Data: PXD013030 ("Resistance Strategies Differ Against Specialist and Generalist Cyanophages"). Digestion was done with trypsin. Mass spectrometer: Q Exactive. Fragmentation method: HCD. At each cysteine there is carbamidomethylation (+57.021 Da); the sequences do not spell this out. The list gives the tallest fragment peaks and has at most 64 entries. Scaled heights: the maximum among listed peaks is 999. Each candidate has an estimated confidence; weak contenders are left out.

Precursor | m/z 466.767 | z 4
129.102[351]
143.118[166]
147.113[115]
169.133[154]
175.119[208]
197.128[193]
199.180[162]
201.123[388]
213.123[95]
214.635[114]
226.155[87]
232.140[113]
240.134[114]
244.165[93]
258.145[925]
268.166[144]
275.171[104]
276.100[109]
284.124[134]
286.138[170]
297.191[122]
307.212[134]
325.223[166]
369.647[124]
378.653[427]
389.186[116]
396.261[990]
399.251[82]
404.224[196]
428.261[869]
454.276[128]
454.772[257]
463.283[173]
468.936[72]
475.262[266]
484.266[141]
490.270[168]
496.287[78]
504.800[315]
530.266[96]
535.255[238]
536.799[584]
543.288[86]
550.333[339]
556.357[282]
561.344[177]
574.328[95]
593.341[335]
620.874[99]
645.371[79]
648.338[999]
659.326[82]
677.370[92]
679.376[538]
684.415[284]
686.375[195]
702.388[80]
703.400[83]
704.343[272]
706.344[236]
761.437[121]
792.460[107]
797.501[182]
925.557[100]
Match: KPVAPGELM(+15.99)QLQKPVGR
Probability: 99%
PTMs: oxidation on M9; Monoisotopic mass: 1863.0400 Da; Intensity explained: 53%; Backbone bonds with an ion: 14 of 16; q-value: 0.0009; Observed mass: 1863.039 Da; Order not shown by the fragments: K1-P2, P14-V15
Explained peaks: 175.119 -> y1, 232.140 -> y2, 428.261 -> y4, 214.635 -> y4++, 556.357 -> y5, 684.415 -> y6, 797.501 -> y7, 399.251 -> y7++, 925.557 -> y8, 463.283 -> y8++, 536.799 -> y9++, 593.341 -> y10++, 686.375 -> y12++, 490.270 -> y13+++, 226.155 -> b2, 325.223 -> b3, 396.261 -> b4, 550.333 -> b6, 679.376 -> b7, 792.460 -> b8, 454.772 -> y8-NH3++, 504.800 -> y9-CH4SO++, 561.344 -> y10-CH4SO++, 677.370 -> y12-H2O++, 307.212 -> b3-H2O, 169.133 -> internal PV-CO, 197.128 -> internal PV, 268.166 -> internal PVA, 276.100 -> internal M(+15.99)Q, 284.124 -> internal PGE, 389.186 -> internal LM(+15.99)Q